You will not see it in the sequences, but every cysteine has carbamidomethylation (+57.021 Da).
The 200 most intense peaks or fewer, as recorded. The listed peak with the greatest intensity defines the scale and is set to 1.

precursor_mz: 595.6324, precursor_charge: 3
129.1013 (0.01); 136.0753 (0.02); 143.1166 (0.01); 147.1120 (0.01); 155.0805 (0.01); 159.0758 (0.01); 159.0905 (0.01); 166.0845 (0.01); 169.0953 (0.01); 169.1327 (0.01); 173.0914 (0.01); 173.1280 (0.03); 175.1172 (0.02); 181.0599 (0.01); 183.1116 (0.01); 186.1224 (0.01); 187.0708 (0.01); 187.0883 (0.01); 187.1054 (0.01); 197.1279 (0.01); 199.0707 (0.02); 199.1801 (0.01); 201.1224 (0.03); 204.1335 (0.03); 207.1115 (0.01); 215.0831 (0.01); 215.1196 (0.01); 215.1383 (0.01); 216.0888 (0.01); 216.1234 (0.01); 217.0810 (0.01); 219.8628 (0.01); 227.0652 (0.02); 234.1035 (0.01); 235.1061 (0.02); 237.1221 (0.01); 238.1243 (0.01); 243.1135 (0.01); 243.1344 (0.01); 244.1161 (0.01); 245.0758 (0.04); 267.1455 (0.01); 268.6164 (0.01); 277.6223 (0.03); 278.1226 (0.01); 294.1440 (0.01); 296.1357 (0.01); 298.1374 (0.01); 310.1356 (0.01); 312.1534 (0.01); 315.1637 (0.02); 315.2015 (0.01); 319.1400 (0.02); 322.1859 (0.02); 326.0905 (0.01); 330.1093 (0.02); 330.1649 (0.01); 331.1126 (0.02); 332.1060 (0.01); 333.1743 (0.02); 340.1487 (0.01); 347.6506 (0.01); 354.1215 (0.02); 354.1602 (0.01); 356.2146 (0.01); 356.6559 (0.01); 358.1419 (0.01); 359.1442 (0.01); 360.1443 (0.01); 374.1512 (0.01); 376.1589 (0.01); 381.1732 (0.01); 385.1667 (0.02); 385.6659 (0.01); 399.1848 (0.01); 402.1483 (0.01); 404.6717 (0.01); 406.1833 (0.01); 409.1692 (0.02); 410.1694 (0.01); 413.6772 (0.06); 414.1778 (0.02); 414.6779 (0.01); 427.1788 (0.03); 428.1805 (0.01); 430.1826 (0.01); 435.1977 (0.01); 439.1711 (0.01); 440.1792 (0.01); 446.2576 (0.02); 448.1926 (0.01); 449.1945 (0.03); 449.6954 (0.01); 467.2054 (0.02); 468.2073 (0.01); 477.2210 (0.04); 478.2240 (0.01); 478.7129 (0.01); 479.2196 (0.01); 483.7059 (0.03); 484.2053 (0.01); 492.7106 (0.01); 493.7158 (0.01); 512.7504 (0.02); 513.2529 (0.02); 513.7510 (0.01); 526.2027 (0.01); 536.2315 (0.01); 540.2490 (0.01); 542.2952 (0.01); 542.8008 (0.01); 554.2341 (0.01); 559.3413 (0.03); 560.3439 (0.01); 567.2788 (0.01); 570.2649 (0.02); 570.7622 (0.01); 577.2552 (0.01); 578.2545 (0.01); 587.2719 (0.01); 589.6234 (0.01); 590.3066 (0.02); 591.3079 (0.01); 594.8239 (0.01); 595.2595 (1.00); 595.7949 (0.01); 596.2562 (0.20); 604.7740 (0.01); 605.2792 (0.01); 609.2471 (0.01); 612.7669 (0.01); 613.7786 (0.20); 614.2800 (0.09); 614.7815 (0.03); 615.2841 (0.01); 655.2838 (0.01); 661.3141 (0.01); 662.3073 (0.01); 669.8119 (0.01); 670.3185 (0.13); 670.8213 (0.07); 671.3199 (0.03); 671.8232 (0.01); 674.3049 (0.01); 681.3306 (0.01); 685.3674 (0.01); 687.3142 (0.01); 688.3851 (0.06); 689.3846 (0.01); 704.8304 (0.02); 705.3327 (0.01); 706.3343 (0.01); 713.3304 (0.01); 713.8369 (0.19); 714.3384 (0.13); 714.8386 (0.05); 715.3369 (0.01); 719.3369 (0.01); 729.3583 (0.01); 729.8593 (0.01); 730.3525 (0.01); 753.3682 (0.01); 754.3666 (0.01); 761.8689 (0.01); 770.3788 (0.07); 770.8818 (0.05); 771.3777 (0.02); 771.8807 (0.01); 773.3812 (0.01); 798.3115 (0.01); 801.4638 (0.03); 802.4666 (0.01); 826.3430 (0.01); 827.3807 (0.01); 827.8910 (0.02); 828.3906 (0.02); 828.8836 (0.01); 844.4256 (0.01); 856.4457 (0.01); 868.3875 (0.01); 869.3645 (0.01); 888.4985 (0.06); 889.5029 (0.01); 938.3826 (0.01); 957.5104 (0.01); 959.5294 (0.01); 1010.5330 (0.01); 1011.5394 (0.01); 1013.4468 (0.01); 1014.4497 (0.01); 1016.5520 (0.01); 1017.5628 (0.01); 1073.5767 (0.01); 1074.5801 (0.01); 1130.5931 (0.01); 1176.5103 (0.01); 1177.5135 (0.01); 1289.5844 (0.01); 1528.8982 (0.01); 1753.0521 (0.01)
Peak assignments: y1-H2O 129.1013; y1 147.1120; internal TG 159.0758; internal IS-CO 173.1280; internal IS-H2O 183.1116; y2-H2O 186.1224; internal EG 187.0708; y2-NH3 187.1054; internal IS 201.1224; y2 204.1335; y4-NH3^2 215.1196; internal LE-CO 215.1383; b4^2 234.1035; internal LE 243.1344; b5-H2O^2 268.6164; b5^2 277.6223; b5^2 isotope 278.1226; internal SLE-H2O 312.1534; y3-H2O 315.1637; b6-H2O^2 319.1400; internal SLE 330.1649; y3 333.1743; b7-H2O^2 347.6506; b3 354.1215; internal LEL 356.2146; b7^2 356.6559; b8-H2O^2 376.1589; b8^2 385.1667; b8^2 isotope 385.6659; b9-H2O^2 404.6717; b9^2 413.6772; b9^2 isotope 414.1778; b9^2 2nd isotope 414.6779; y4 446.2576; b10^2 449.1945; b10^2 isotope 449.6954; b4 467.2054; b4 isotope 468.2073; b11-H2O^2 483.7059; b11-H2O^2 isotope 484.2053; b11^2 492.7106; b5-H2O 536.2315; b12-H2O^2 540.2490; b5 554.2341; y5 559.3413; y5 isotope 560.3439; precursor-H2O^3 589.6234; b13-H2O^2 604.7740; b13-H2O^2 isotope 605.2792; b13^2 613.7786; b13^2 isotope 614.2800; b13^2 2nd isotope 614.7815; b13^2 3rd isotope 615.2841; b6 655.2838; b14-H2O^2 661.3141; b14^2 670.3185; b14^2 isotope 670.8213; b14^2 2nd isotope 671.3199; b14^2 3rd isotope 671.8232; y6 688.3851; y6 isotope 689.3846; y7 801.4638; y7 isotope 802.4666; b9 826.3430; y8 888.4985; y8 isotope 889.5029; y9 959.5294; y10 1016.5520; y10 isotope 1017.5628; y11 1073.5767; y11 isotope 1074.5801; y12 1130.5931
Candidates, best first:
* M(ox)S(-h2o)HISTGGGASLELLEGK [60%]
* M(ox)SHIS(-h2o)TGGGASLELLEGK [15%]
* M(ox)SHIST(-h2o)GGGASLELLEGK [10%]
The doubt is over which residue is modified.
Observed mass: 1783.875 Da

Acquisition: Experimental condition: organism: Synechococcus; treatment: cyanophage infection. Digestion was done with trypsin. MS/MS on Q Exactive, fragmentation by HCD.